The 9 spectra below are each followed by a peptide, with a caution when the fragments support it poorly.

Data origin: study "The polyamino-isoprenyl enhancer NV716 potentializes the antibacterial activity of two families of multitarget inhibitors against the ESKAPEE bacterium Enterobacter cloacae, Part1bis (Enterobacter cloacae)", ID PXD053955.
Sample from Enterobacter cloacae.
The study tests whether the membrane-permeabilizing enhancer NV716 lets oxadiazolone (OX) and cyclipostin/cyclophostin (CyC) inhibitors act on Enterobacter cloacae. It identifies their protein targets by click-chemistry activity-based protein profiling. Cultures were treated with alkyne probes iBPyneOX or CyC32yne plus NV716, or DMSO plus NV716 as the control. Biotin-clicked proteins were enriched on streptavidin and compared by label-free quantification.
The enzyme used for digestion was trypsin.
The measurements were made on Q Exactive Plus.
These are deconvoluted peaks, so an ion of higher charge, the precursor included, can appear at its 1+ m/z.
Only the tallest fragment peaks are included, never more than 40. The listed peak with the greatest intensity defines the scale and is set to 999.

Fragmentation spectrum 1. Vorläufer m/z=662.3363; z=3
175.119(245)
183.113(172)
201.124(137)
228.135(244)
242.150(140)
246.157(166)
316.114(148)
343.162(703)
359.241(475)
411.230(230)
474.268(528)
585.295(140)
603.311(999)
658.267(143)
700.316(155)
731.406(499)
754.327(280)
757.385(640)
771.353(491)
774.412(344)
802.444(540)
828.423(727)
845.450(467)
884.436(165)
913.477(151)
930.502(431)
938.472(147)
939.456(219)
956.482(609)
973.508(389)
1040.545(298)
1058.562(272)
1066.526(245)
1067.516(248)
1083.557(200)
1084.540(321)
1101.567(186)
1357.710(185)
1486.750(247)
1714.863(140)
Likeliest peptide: LNDLEDALQQAK(carb)EDLAR
Est. probability: 90%
Mods: carbamylation on K12
Theoretical neutral mass: 1983.9861 Da
Share of listed intensity explained: 67%
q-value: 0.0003
Stretches of unproven order: L1-N2, L4-E5
Peak assignments:
  175.119 y1
  228.135 b2
  242.150 internal LQ
  246.157 y2
  316.114 internal EDA
  343.162 b3
  359.241 y3
  474.268 y4
  585.295 b5
  603.311 y5
  700.316 b6
  754.327 b7-NH3
  757.385 y6-NH3
  771.353 b7
  774.412 y6
  828.423 y7-NH3
  845.450 y7
  884.436 b8
  956.482 y8-NH3
  973.508 y8
  1083.557 y9-H2O
  1084.540 y9-NH3
  1101.567 y9

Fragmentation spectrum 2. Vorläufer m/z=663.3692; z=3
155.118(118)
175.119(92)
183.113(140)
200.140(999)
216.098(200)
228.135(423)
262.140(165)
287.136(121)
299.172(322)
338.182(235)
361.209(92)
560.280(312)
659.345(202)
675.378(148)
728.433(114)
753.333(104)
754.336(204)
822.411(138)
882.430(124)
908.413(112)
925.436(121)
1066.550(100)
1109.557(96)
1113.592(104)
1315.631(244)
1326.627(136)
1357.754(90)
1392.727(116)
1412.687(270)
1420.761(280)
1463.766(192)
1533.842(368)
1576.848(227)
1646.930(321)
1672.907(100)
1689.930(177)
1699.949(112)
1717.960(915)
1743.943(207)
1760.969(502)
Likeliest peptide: unknown

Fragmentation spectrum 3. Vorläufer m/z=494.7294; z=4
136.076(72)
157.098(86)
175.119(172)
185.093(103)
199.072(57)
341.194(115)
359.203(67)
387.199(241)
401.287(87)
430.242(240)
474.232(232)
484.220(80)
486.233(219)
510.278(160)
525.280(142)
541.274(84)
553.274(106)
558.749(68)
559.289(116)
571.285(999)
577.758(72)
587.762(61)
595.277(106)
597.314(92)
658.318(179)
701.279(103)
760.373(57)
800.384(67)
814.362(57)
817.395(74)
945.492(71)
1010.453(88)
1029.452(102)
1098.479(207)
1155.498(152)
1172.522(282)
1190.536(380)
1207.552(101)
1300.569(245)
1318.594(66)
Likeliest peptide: QSLGHGQHGSGSGQSPS(fo)PSR
Est. probability: 20%
Next best: QSLGHGQHGSGSGQSPSPS(fo)R (confidence 15%); anything else (confidence 65%)
Peak assignments (first sequence):
  157.098 internal SP-CO
  175.119 y1
  185.093 internal SP
  199.072 b2-NH3
  341.194 y3-H2O
  359.203 y3
  474.232 y4
  553.274 y5-H2O
  558.749 b12-NH3++
  571.285 y5
  658.318 y6
  1029.452 b11-NH3
  1172.522 b13-H2O
  1190.536 b13
  1318.594 b14

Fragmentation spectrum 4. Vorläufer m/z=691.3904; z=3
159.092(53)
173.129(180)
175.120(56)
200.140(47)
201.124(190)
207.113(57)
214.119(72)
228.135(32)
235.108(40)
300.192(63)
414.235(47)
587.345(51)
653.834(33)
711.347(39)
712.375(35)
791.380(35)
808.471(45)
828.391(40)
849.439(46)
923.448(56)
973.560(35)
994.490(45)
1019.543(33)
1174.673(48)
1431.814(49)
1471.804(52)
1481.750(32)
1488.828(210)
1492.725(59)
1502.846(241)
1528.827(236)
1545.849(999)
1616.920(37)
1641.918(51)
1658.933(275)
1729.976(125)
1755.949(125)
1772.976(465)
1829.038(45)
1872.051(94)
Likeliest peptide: SLVNLGGSK(cam)SISISVARGGGR
Est. probability: 30%
Next best: anything else (confidence 70%)
Peak assignments:
  173.129 a2
  175.120 y1
  200.140 internal NL-CO
  201.124 b2
  214.119 internal VN
  228.135 internal NL
  300.192 b3
  414.235 b4
  1431.814 y14
  1471.804 y15-NH3
  1488.828 y15
  1528.827 y16-NH3
  1545.849 y16
  1641.918 y17-NH3
  1658.933 y17
  1755.949 y18-NH3
  1772.976 y18
  1872.051 y19

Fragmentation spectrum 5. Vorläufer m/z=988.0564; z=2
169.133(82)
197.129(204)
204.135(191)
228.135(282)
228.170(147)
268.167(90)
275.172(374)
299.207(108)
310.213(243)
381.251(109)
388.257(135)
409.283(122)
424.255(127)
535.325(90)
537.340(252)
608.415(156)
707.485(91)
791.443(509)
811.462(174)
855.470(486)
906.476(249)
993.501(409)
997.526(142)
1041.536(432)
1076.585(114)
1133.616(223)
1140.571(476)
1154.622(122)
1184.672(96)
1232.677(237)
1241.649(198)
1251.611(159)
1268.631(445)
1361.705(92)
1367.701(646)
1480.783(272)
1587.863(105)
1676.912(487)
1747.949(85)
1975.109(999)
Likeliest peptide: VKAPVIVQFSN(deam)GGAAFIAGK
Est. probability: 99%
Mods: deamidation on N11
Theoretical neutral mass: 1974.0938 Da
Share of listed intensity explained: 76%
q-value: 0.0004
Stretches of unproven order: V1-K2, P4-V5, G12-A15, G19-K20
Peak assignments:
  169.133 internal PV-CO
  197.129 internal PV
  204.135 y2
  228.135 internal VQ
  228.170 b2
  268.167 internal APV
  275.172 y3
  299.207 b3
  310.213 internal PVI
  381.251 internal APVI
  388.257 y4
  409.283 internal PVIV
  535.325 y5
  537.340 internal PVIVQ
  608.415 b6
  707.485 b7
  791.443 y9
  906.476 y10
  993.501 y11
  1140.571 y12
  1184.672 b11
  1251.611 y13-NH3
  1268.631 y13
  1367.701 y14
  1480.783 y15
  1587.863 b16
  1676.912 y17
  1747.949 y18
  1975.109 precursor

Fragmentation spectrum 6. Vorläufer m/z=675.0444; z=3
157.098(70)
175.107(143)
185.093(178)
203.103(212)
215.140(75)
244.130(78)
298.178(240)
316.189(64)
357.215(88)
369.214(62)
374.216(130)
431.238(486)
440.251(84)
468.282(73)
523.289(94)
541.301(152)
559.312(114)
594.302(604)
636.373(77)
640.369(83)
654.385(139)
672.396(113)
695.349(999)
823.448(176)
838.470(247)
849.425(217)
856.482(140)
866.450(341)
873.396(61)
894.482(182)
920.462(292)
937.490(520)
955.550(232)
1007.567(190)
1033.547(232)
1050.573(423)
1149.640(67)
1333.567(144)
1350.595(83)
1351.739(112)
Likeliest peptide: TTLTAAITTVLAK(carb)TYGGAAR
Est. probability: 90%
Mods: carbamylation on K13
Theoretical neutral mass: 2022.1110 Da
Share of listed intensity explained: 80%
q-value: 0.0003
Stretches of unproven order: T4-A6, G17-R20
Peak assignments:
  175.107 a2
  185.093 b2-H2O
  203.103 b2
  215.140 internal TL
  244.130 internal TAA
  298.178 b3-H2O
  316.189 b3
  357.215 internal LTAA
  374.216 y4
  431.238 y5
  541.301 b6-H2O
  559.312 b6
  594.302 y6
  654.385 b7-H2O
  672.396 b7
  695.349 y7
  849.425 y8-NH3
  856.482 b9-H2O
  866.450 y8
  920.462 y9-NH3
  937.490 y9
  955.550 b10-H2O
  1033.547 y10-NH3
  1050.573 y10
  1149.640 y11
  1351.739 y13

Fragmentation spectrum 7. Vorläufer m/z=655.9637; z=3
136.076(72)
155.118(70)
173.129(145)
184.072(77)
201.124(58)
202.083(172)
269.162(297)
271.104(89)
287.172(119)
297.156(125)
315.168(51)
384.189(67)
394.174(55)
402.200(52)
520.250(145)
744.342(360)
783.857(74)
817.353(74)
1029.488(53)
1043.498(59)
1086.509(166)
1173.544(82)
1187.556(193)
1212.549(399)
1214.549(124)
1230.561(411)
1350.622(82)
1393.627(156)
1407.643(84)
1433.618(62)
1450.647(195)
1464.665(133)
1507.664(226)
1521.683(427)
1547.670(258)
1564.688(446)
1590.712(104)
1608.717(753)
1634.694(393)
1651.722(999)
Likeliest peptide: GGSISGGGYGSGGGK(carb)HSSGGGSR
Est. probability: 85%
Next best: anything else (confidence 15%)
Mods: carbamylation on K15
Theoretical neutral mass: 1964.8685 Da
Share of listed intensity explained: 68%
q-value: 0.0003
Stretches of unproven order: G1-S3, G13-K15, H16-S17, S18-R23
Peak assignments:
  136.076 immonium Y
  173.129 internal SI-CO
  184.072 b3-H2O
  201.124 internal SI
  202.083 b3
  287.172 a4
  297.156 b4-H2O
  315.168 b4
  384.189 b5-H2O
  402.200 b5
  520.250 y6
  744.342 y8
  817.353 y19-H2O++
  1029.488 y11
  1086.509 y12
  1173.544 y13
  1212.549 y14-H2O
  1230.561 y14
  1393.627 y15
  1433.618 y16-NH3
  1450.647 y16
  1507.664 y17
  1547.670 y18-NH3
  1564.688 y18
  1634.694 y19-NH3
  1651.722 y19

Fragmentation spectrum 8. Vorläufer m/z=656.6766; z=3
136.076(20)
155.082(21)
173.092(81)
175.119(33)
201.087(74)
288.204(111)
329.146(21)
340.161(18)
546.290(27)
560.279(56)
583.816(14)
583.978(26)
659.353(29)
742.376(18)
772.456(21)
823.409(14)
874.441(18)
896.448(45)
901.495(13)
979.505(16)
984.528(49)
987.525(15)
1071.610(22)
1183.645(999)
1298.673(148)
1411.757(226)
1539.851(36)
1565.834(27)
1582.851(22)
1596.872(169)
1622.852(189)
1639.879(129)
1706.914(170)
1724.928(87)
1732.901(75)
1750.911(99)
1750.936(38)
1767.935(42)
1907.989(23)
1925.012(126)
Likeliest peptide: AEQGK(carb)LDPVIGRDEEIR
Est. probability: 90%
Mods: carbamylation on K5
Theoretical neutral mass: 1967.0072 Da
Share of listed intensity explained: 68%
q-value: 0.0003
Stretches of unproven order: A1-E2, P8-V9, G11-D13
Peak assignments:
  173.092 a2
  175.119 y1
  201.087 b2
  288.204 y2
  329.146 b3
  546.290 y4
  583.816 y10-NH3++
  874.441 y7
  987.525 y8
  1183.645 y10
  1298.673 y11
  1411.757 y12
  1565.834 y13-NH3
  1582.851 y13
  1622.852 y14-NH3
  1639.879 y14
  1750.911 y15-NH3
  1767.935 y15

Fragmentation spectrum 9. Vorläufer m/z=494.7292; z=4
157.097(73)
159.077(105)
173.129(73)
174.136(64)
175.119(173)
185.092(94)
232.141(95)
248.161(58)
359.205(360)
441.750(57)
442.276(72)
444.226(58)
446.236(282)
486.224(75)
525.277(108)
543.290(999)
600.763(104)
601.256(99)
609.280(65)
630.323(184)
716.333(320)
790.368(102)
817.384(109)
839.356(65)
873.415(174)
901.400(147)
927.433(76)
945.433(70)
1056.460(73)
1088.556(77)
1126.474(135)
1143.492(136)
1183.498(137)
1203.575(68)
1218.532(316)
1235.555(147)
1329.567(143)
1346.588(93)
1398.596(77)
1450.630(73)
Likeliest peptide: (fo)-QSLGHGQHGSGSGQSPSPSR
Est. probability: 25%
Next best: anything else (confidence 75%)
Peak assignments:
  157.097 internal SP-CO
  175.119 y1
  185.092 internal SP
  359.205 y3
  446.236 y4
  525.277 y5-H2O
  543.290 y5
  600.763 b13-H2O++
  630.323 y6
  901.400 b19++
  1056.460 b11-H2O
  1143.492 b12-H2O
  1218.532 b13
  1329.567 b14-NH3
  1346.588 b14